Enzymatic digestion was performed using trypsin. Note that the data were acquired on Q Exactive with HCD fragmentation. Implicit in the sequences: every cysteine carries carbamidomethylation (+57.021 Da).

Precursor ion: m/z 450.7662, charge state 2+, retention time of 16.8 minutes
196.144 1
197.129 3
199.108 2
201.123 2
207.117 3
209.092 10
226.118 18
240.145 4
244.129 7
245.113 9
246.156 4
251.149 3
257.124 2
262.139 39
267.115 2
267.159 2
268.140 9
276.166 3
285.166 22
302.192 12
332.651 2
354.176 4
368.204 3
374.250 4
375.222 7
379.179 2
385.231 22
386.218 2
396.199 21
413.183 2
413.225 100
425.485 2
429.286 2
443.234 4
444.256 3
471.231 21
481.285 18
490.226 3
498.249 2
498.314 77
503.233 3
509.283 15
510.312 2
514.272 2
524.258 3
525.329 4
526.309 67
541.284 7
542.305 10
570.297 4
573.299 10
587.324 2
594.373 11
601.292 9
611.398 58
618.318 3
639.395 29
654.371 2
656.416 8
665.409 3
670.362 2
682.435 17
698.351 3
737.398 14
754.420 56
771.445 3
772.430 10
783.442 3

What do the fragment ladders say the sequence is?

Neutral precursor mass: 899.518 Da, from m/z 450.7662 at charge 2+.

b ladder from the N-terminus, baseline proton = 1.007:
b2 285.166: +284.159 = a gap that fits Q + R (order open)
b3 413.225: +128.059 = Q
b4 526.309: +113.084 = L/I
b5 639.395: +113.086 = L/I
b6 754.420: +115.025 = D
Beyond the last b ion, up to the whole peptide (MH+, less water): 128.09 = K

The steps fix [284.159]QLLDK, where a mass stands for residues that they leave open. Leu and Ile weigh the same, so both are written L.

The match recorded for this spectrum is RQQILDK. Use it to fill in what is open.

284.159: RQ, 284.160 by calculation
Calculated mass 899.519 Da; observed 899.518 Da.

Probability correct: 99%
Ion assignments: 262.139 -> y2+; 375.222 -> y3+; 285.166 -> b2+; 413.225 -> b3+; 526.309 -> b4+; 639.395 -> b5+; 754.420 -> b6+; 244.129 -> y2-H2O+; 245.113 -> y2-NH3+; 267.159 -> b2-H2O+; 268.140 -> b2-NH3+; 396.199 -> b3-NH3+; 509.283 -> b4-NH3+; 737.398 -> b6-NH3+; 385.231 -> a3+; 498.314 -> a4+; 611.398 -> a5+; 257.124 -> internal QQ